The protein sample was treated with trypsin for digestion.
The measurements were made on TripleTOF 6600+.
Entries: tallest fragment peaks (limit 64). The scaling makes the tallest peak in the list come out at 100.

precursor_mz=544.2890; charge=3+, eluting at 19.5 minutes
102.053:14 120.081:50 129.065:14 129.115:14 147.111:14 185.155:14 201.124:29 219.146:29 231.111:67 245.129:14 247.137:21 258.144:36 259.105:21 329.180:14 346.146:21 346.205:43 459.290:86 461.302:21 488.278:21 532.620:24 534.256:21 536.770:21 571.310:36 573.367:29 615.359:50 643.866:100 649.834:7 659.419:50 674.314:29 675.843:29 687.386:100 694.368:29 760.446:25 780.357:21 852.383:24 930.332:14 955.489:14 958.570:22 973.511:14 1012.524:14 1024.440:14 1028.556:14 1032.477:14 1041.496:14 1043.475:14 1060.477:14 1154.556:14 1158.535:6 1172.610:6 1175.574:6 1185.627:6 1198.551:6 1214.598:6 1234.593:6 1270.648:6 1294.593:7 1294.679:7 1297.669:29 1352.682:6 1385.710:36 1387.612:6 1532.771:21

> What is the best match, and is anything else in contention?
1. (-17.03)-QFSGNRPTTSILAQK	99%

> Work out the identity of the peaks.
ion	m/z
imm F	120.081
y1	147.111
a2	231.111
y2-17	258.144
b2	259.105
y3-17	329.180
b3	346.146
y3	346.205
y4	459.290
y6	659.419
y7	760.446
y9	958.570
b11-18	1154.556

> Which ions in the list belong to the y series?
y1, y3, y4, y6, y7 and y9.

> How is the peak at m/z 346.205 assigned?
Peak at m/z 346.205, assigned y3: the last 3 residues (AQK), charge 1+.

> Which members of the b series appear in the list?
b2 and b3.

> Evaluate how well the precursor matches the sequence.
By calculation the m/z is 544.2898, which means an error of -1.4 ppm.